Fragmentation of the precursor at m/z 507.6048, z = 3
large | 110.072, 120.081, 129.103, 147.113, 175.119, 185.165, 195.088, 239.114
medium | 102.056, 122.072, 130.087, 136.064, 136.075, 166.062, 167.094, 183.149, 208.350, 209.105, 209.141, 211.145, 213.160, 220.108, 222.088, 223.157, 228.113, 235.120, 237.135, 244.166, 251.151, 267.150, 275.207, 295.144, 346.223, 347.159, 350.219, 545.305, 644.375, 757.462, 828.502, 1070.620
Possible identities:
1. THPYGHAIVAGIER	0.90
Chemical formula: C68H105N21O19 | Calculated monoisotopic mass: 1519.7896 Da | Backbone bonds with an ion: 6 of 13 | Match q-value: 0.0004 | Protein: 60S ribosomal protein L27 (NCU01827, Q1K580) | Organism: Neurospora crassa | Measured neutral mass: 1519.793 Da
Annotated peaks:
y1	175.12
y5	545.31
y6	644.38
y7	757.46
y8	828.50
b2	239.11
b6++	347.16
imm E	102.06
imm H	110.07
imm Y	136.08

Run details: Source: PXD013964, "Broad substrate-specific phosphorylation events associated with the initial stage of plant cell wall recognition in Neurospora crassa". The sample originates from Neurospora crassa. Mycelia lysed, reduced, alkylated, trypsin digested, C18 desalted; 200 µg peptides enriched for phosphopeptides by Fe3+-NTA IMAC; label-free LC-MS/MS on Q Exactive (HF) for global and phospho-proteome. The sample: strain: FGSC 2489; genotype: wild type; medium: Vogel's salts, pre-grown on 2% sucrose; treatment: glucomannodextrins; dose: 2 mM; time: 2 minute; extract: IMAC phosphopeptide enrichment. Cleaved with trypsin.